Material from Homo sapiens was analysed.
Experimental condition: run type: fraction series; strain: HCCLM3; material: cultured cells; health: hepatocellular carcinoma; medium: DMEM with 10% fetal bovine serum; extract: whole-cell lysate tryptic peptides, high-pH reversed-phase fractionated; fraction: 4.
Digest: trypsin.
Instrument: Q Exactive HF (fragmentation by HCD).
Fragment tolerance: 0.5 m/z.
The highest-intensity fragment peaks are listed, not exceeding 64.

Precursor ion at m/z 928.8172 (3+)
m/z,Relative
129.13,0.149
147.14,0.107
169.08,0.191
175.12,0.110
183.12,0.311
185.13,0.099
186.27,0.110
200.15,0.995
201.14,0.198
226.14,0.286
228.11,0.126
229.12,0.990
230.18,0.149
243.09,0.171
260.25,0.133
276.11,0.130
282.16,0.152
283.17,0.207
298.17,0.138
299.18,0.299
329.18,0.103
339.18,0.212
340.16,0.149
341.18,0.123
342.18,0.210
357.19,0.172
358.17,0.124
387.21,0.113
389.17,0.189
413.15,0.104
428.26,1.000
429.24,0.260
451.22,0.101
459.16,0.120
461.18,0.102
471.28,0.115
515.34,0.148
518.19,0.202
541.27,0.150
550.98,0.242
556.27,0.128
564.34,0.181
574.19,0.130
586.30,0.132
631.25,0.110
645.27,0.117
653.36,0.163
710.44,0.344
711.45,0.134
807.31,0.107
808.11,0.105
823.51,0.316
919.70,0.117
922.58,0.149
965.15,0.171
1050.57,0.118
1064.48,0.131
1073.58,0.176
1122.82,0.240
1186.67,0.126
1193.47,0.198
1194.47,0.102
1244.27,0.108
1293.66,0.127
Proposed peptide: AQVEIVTDGEEPAEMIQVLGPKPALK with a sodium ion in place of a proton (+21.982 Da); the site is not settled, probability 0.90
Protein match: Macrophage-capping protein (CAPG, P40121); Position in protein: 206-231; Taxon: Homo sapiens; Measured neutral mass: 2783.430 Da
Peak identities: 147.14 y(1), 260.25 y(2), 428.26 y(4), 556.27 y(5), 653.36 y(6), 710.44 y(7), 823.51 y(8), 922.58 y(9), 1050.57 y(10), 807.31 y(15)^2+, 965.15 y(18)^2+, 1122.82 y(21)^2+, 1293.66 y(24)^2+, 200.15 b(2), 299.18 b(3), 541.27 b(5), 129.13 y(1)-H2O, 183.12 b(2)-NH3, 282.16 b(3)-NH3, 429.24 y(4) isotope, 711.45 y(7) isotope